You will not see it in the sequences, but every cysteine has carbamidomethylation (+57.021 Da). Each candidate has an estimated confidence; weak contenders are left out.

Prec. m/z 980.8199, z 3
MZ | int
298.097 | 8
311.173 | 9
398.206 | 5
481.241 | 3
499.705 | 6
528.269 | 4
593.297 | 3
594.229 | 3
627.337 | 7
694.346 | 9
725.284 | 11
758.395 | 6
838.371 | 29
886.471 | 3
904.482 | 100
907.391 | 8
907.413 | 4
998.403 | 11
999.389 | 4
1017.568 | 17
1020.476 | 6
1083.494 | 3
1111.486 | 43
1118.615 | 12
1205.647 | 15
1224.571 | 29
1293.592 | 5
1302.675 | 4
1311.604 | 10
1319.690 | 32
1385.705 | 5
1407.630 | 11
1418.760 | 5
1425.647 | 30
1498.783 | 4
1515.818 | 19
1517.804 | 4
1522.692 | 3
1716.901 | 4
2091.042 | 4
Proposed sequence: HCPQAMICIISNPVNSTIPITSEVMK, 0.99
Calculated mass: 2939.4377 Da | Precursor mass error: +0.0 ppm | Intensity explained: 90% | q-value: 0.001 | Organism: Danio rerio | Observed mass: 2939.438 Da | Stretches of unproven order: H1-C2, P3-M6, P19-I20, S22-K26
Peaks accounted for:
mz,ion
904.48,y8
1111.49,b9
1319.69,y12
1425.65,b12
1224.57,b10
838.37,b7
1515.82,y14
1017.57,y9
1205.65,y11
1118.62,y10
725.28,b6
998.40,b8
1407.63,b12-H2O
1311.60,b11
311.17,internal NPV
694.35,y6
298.10,b2
627.34,internal PITSEV
499.71,b8²⁺
398.21,internal SNPV
1418.76,y13
1293.59,b11-H2O
1498.78,y14-NH3
1302.68,y12-NH3
1716.90,y16
528.27,internal PITSE
593.30,y5
1083.49,a9
1522.69,b13
886.47,y8-H2O

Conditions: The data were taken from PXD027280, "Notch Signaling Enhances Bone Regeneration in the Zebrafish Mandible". The sample was prepared from Danio rerio. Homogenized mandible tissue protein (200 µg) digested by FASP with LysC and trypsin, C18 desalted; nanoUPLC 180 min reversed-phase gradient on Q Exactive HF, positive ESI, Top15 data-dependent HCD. Recorded for this sample: material: regenerating mandible tissue. The proteins had been digested by trypsin. The mass spectrometer was Q Exactive HF. The peak lists were processed by MaxQuant, which moves fragments of known charge to their 1+ m/z.